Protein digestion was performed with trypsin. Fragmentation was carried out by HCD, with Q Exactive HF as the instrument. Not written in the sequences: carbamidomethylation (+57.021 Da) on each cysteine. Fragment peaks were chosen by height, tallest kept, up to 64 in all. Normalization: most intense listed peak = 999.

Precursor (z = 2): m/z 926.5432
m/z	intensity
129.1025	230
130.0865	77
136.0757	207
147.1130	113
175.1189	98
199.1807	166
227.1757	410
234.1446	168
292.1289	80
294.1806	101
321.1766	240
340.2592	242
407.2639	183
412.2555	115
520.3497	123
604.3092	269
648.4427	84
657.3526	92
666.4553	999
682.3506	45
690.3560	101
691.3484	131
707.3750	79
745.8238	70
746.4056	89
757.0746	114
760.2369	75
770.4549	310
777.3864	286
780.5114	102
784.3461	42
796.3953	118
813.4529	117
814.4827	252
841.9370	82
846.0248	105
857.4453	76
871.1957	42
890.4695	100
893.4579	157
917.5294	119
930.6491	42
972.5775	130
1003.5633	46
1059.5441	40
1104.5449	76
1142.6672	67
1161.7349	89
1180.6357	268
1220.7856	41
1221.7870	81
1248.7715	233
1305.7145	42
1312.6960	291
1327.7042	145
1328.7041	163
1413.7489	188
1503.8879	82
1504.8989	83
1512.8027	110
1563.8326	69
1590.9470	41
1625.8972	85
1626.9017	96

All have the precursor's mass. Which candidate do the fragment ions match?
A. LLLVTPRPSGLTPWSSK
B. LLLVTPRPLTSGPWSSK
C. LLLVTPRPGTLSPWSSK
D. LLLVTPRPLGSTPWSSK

Candidate C.

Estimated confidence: 99%
Annotation:
y1 147.1130
y2 234.1446
y3 321.1766
y5 604.3092
y6 691.3484
y10 1059.5441
y12 1312.6960
y13 1413.7489
y13 2+ 707.3750
y14 1512.8027
y15 1625.8972
y15 2+ 813.4529
b2 227.1757
b3 340.2592
b11 1161.7349
b12 1248.7715
y1-H2O 129.1025
y1-NH3 130.0865
a2 199.1807
precursor-H2O 2+ 917.5294
y15 isotope 1626.9017